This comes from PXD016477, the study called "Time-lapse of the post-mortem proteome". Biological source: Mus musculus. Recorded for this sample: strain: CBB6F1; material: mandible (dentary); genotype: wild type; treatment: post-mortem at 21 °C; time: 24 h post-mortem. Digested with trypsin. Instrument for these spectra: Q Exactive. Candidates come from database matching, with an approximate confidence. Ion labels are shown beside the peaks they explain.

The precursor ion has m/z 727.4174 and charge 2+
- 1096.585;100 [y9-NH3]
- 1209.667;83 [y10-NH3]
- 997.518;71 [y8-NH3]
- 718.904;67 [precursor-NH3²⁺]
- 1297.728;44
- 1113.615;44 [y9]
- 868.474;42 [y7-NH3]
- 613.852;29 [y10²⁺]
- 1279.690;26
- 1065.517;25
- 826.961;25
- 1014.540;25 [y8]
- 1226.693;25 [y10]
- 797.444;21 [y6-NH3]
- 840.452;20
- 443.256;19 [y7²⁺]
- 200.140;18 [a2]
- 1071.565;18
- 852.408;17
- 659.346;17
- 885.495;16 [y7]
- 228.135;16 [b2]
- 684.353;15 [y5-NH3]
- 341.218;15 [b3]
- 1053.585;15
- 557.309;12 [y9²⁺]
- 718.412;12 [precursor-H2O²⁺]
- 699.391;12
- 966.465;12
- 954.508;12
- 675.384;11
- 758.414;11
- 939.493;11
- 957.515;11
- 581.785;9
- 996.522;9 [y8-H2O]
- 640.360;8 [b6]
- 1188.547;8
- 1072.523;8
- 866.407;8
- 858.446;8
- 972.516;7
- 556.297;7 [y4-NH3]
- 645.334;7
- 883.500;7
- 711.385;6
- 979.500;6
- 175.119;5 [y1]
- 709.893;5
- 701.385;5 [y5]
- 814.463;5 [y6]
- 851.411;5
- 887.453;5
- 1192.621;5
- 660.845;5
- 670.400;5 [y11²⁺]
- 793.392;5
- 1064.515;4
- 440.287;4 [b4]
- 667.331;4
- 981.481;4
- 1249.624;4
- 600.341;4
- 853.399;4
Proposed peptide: NIIVEALQNQRR, probability 99%
Mods: none
Error: +2.8 ppm
Matched intensity: 62%
From protein: Fibronectin (Fn1, P11276)
Position in protein: 2259-2270
Specificity: one end was not made by the enzyme